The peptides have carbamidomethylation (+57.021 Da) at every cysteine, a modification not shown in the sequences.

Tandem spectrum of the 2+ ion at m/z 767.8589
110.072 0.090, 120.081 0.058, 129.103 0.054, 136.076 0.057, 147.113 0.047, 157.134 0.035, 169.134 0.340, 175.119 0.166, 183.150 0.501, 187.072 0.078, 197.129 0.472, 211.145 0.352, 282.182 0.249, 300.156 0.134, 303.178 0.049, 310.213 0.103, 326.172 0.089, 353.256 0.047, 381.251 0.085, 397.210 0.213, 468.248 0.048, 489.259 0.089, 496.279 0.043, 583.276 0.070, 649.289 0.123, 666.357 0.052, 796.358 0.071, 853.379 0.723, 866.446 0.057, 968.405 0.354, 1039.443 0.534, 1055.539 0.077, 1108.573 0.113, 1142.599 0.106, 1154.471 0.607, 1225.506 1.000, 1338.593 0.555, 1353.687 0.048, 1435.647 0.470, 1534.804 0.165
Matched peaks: 175.119: y1 +R, 303.178: y2 +Q, 489.259: y3 +W, 649.289: y4 +C, 796.358: y5 +F, 853.379: y6 +G, 968.405: y7 +D, 1039.443: y8 +A, 1154.471: y9 +D, 1225.506: y10 +A, 1338.593: y11 +L, 1435.647: y12 +P, 197.129: b2 +VP, 310.213: b3 +L, 381.251: b4 +A, 496.279: b5 +D, 169.134: a2, 353.256: a4, 183.150: int PL-CO, 187.072: int AD, 211.145: int PL, 282.182: int PLA, 300.156: int LAD, 397.210: int PLAD, 468.248: int PLADA, 583.276: int PLADAD, 120.081: F immonium
Ranking:
1. VPLADADGFCWQR, confident, 99%
PTMs: only the fixed ones
Chemical formula: C68H99N19O20S
Theoretical neutral mass: 1533.7034 Da
Mass error: -0.1 ppm
Matched intensity: 88%
Cleavages seen: 12 of 12
Organism: Streptomyces rimosus
Precursor neutral mass: 1533.703 Da
Order not shown by the fragments: none

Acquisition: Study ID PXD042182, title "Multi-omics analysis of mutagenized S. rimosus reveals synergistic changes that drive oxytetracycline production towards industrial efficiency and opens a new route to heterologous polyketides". The analysed material came from Streptomyces rimosus subsp. rimosus. The sample: material: cells. Proteolysis: trypsin. Acquired on Q Exactive HF. Charge deconvolution was applied to those fragments whose charge was readable.